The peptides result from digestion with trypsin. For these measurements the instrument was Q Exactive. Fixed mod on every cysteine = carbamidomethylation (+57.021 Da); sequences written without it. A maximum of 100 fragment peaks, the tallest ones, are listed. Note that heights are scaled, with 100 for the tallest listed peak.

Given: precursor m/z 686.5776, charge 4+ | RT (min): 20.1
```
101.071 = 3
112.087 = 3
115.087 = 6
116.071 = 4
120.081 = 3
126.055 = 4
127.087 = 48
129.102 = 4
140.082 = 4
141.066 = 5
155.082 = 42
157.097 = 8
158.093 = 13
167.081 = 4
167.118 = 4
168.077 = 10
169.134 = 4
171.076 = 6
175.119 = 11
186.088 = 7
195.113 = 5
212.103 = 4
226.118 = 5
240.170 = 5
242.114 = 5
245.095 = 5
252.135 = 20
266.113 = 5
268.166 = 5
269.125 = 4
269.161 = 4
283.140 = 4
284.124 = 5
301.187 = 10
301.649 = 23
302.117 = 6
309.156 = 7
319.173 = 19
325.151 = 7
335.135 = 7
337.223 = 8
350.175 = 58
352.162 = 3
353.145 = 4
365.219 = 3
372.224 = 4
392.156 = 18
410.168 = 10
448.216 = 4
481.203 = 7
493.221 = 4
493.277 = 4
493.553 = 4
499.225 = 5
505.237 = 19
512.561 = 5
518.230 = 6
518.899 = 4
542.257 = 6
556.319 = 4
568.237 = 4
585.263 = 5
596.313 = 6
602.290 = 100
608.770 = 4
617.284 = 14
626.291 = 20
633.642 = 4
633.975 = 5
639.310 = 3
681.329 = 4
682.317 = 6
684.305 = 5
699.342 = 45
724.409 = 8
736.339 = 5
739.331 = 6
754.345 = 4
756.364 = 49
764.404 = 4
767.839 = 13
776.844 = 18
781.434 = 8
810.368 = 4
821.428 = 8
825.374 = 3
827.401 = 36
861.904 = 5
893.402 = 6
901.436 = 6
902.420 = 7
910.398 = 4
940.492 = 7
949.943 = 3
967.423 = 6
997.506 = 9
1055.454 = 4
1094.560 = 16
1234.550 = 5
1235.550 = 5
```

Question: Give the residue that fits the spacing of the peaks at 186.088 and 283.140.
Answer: Delta = 97.052; match: proline (P) (residue mass 97.053).

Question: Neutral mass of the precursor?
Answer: Evaluating 4 × (m/z − 1.00728) gives 2742.281 Da.

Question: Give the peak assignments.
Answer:
y1 +R 175.12
y3 +SG 319.17
y4 +E 448.22
y5 +G 505.24
y6 +P 602.29
y6²⁺ 301.65
y7 +P 699.34
y7²⁺ 350.18
y8 +G 756.36
y9 +A 827.40
y10 +I 940.49
y11 +G 997.51
y12 +P 1094.56
y13²⁺ +P 596.31
b2 +QG 186.09
b3 +P 283.14
b14²⁺ 626.29
b17²⁺ +PM(+15.99)G 776.84
b18²⁺ +P 825.37
y6-NH3 585.26
y7-H2O 681.33
y8-NH3 739.33
y9-NH3 810.37
b2-H2O 168.08
b3-NH3 266.11
b4-H2O 352.16
b4-NH3 353.15
b5-NH3 410.17
b14-NH3 1234.55
b14-H2O²⁺ 617.28
b17-H2O²⁺ 767.84
b20-H2O²⁺ 893.40
b21-H2O²⁺ 949.94
a1 101.07
a2 158.09
p-NH3⁴⁺ 682.32
GP-CO internal 127.09
GP internal 155.08
PP-CO internal 167.12
PP internal 195.11
AGP internal 226.12
GPS internal 242.11
PM(+15.99) internal 245.10
GPP internal 252.14
PGI internal 268.17
PGE internal 284.12
GPM(+15.99) internal 302.12
GPPG internal 309.16
PPGI internal 365.22
PPGIAG internal 493.28
immonium R-NH3 112.09
b14-NH3 isotope 1235.55

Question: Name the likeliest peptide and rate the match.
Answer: {"QGPSGSSGERGPPGPM(+15.99)GPPGIAGPPGESGR": "98%"}

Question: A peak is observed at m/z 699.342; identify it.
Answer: Assignment for m/z 699.342: y7, i.e. the last 7 residues (PPGESGR), charge 1+.